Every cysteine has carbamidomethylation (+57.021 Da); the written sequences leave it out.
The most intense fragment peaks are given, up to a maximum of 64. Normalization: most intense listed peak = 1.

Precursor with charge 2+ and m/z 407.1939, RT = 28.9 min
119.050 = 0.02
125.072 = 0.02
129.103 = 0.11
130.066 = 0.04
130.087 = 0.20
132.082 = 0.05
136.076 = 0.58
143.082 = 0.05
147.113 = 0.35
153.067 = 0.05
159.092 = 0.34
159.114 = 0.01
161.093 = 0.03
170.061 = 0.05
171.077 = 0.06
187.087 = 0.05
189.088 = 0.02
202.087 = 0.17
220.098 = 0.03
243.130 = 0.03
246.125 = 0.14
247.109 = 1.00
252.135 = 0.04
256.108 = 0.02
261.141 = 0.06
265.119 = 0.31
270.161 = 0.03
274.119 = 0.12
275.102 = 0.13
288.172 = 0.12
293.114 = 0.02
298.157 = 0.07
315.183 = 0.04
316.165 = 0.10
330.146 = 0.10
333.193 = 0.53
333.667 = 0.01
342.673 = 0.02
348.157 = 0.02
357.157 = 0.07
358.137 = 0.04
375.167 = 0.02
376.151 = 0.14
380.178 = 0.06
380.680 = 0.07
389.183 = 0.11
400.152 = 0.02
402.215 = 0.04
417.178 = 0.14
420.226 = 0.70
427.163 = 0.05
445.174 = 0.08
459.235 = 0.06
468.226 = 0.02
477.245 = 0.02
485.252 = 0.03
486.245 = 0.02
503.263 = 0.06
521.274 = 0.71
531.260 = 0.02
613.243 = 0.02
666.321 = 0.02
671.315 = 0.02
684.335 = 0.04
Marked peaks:
ion	m/z
y1	147.113
y2	333.193
y3	420.226
y4	521.274
y4++	261.141
y5	684.335
y5++	342.673
b2	293.114
y1-H2O	129.103
y1-NH3	130.087
y2-H2O	315.183
y2-NH3	316.165
y3-H2O	402.215
y4-H2O	503.263
y4-H2O++	252.135
y5-H2O	666.321
y5-H2O++	333.667
b2-H2O	275.102
b3-H2O	376.151
a2	265.119
TS-CO internal	161.093
TS-H2O internal	171.077
TS internal	189.088
SW-CO internal	246.125
SW-H2O internal	256.108
SW internal	274.119
TSW-H2O internal	357.157
TSW internal	375.167
imm(Y)	136.076
imm(W)	159.092
Proposed peptide: EYTSWK
Confidence in the match: 0.99
Mods: none
Formula: C38H52N8O12
Calculated monoisotopic mass: 812.3705 Da
Explained intensity: 65%
Source protein: Dystrobrevin alpha (DTNA, Q9Y4J8)
Measured neutral mass: 812.373 Da

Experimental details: Taxonomy: Homo sapiens. Digestion enzyme: trypsin. The data were collected using HCD fragmentation.